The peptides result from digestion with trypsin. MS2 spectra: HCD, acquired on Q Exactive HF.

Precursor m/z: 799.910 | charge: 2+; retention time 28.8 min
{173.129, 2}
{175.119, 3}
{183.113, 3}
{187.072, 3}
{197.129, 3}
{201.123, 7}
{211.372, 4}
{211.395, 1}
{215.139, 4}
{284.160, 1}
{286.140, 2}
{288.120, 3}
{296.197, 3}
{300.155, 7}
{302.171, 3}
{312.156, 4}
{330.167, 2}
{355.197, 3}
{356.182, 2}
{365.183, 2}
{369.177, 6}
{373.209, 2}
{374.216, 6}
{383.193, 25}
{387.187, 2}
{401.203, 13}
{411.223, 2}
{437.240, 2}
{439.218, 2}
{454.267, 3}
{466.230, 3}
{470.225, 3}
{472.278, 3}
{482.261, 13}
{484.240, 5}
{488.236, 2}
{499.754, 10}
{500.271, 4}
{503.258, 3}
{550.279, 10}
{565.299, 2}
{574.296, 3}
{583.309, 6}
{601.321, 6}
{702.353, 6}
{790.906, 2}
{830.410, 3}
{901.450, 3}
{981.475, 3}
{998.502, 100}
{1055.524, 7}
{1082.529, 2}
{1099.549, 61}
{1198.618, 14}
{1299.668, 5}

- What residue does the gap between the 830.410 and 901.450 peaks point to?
  Gap: 71.040 | Match: alanine (A) | Residue mass: 71.037

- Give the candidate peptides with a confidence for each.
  {"ADLTVTPAQQAEAQR": 0.99}

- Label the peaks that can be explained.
  175.12: y1, 374.22: y3, 503.26: y4, 574.30: y5, 702.35: y6, 830.41: y7, 901.45: y8, 998.50: y9, 499.75: y9++, 1099.55: y10, 550.28: y10++, 1198.62: y11, 1299.67: y12, 187.07: b2, 300.16: b3, 401.20: b4, 500.27: b5, 601.32: b6, 981.48: y9-NH3, 1082.53: y10-NH3, 383.19: b4-H2O, 482.26: b5-H2O, 583.31: b6-H2O, 373.21: a4, 472.28: a5, 790.91: precursor-H2O++, 173.13: int. TV-CO, 183.11: int. TV-H2O, 197.13: int. LT-H2O, 201.12: int. TV, 215.14: int. LT, 284.16: int. TVT-H2O, 302.17: int. TVT, 312.16: int. DLT-H2O, 330.17: int. DLT

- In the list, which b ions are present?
  b2, b3, b4, b5 and b6.

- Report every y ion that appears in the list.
  y1, y3, y4, y5, y6, y7, y8, y9, y10, y11 and y12.

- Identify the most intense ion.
  The peak at m/z 998.502 belongs to y9, i.e. the last 9 residues (PAQQAEAQR), charge 1+.